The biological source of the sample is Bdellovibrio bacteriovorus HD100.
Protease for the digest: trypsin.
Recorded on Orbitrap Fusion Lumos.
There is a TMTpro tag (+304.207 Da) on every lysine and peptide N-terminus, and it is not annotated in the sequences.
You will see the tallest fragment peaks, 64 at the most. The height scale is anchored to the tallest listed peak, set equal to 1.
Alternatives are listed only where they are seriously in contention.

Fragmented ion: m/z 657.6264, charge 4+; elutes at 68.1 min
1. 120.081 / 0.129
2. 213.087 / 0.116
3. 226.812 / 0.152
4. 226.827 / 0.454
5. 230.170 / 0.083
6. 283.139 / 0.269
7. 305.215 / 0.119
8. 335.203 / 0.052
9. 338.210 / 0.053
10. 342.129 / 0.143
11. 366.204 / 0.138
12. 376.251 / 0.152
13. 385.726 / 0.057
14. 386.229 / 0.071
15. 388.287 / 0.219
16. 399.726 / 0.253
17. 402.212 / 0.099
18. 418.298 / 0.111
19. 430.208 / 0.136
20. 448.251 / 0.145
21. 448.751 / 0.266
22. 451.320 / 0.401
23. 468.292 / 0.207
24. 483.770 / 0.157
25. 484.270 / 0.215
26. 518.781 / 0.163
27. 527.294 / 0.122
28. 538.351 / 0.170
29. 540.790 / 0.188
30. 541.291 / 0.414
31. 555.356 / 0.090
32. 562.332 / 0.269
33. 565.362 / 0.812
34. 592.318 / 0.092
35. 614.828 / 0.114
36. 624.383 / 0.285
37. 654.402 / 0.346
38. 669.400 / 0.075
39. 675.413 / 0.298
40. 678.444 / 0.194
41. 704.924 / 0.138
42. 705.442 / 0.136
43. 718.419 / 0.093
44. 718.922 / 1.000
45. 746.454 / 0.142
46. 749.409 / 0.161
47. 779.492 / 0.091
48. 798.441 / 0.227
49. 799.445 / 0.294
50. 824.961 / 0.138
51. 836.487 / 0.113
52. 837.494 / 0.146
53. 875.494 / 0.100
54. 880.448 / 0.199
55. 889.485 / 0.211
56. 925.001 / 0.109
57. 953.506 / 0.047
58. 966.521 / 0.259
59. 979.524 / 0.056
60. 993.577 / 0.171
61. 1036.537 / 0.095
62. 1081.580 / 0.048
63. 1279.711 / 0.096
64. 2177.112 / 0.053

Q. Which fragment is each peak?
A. 718.922 is b7++, 565.362 is y2, 451.320 is y1, 654.402 is b6++, 675.413 is b3, 562.332 is b2, 966.521 is b12-H2O++, 889.485 is b10++, 678.444 is y3, 376.251 is b1, 342.129 is internal EPD, 746.454 is b4, 824.961 is b9++, 305.215 is intact tag, 925.001 is b11++, 875.494 is b5, 779.492 is y4

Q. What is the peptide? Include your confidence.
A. AWLAEKEPDEATINK
Conf.: secure
Close rivals: none
Probable second peptide in the scan: QASTGMVGVNVGVPVPR, charge 3, m/z 658.04; its peaks: 468.292 is y4, 624.383 is y6, 749.409 is b5, 837.494 is y8, 880.448 is b6, 979.524 is b7, 993.577 is y10, 1036.537 is b8